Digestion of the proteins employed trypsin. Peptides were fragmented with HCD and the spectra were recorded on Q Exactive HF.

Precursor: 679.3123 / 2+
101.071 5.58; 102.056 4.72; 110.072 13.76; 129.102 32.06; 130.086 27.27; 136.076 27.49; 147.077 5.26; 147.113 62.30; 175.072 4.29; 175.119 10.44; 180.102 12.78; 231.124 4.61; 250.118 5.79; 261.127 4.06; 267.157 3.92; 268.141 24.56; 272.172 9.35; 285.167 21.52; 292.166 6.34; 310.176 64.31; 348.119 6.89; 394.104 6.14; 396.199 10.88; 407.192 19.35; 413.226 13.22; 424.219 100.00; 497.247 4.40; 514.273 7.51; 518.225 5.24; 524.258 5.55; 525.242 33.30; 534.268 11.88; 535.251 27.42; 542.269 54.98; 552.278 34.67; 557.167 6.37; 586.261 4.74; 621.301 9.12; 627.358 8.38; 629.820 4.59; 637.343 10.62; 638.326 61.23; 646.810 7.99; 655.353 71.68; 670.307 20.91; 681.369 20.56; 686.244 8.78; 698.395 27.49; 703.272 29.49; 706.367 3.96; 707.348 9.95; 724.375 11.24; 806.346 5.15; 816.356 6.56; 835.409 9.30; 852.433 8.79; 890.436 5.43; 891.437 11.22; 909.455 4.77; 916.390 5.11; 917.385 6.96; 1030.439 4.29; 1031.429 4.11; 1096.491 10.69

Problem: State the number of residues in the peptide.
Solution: Length: 10 residues.

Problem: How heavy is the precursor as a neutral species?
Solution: 1356.610 Da = 2 × (m/z − 1.00728).

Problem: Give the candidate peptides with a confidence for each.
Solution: QRQEIC(+47.98)QNYK (90%)

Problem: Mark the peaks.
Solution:
101.071	a1
102.056	immonium E
129.102	y1-18
130.086	y1-17
136.076	immonium Y
147.113	y1
267.157	b2-18
268.141	b2-17
285.167	b2
292.166	y2-18
310.176	y2
394.104	int(C(+47.98)QN)
396.199	b3-17
407.192	y3-17
413.226	b3
424.219	y3
514.273	a4
524.258	b4-18
525.242	b4-17
534.268	y4-18
535.251	y4-17
542.269	b4
552.278	y4
557.167	int(C(+47.98)QNY)
627.358	a5
637.343	b5-18
638.326	b5-17
655.353	b5
670.307	prec-18^2
686.244	y5-17
703.272	y5
806.346	b6
816.356	y6
916.390	b7-18
917.385	b7-17
1030.439	b8-18
1031.429	b8-17

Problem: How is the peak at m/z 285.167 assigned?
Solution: For m/z 285.167, the assignment is b2: the first 2 residues (QR), charge 1+.

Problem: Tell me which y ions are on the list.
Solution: y1, y2, y3, y4, y5 and y6.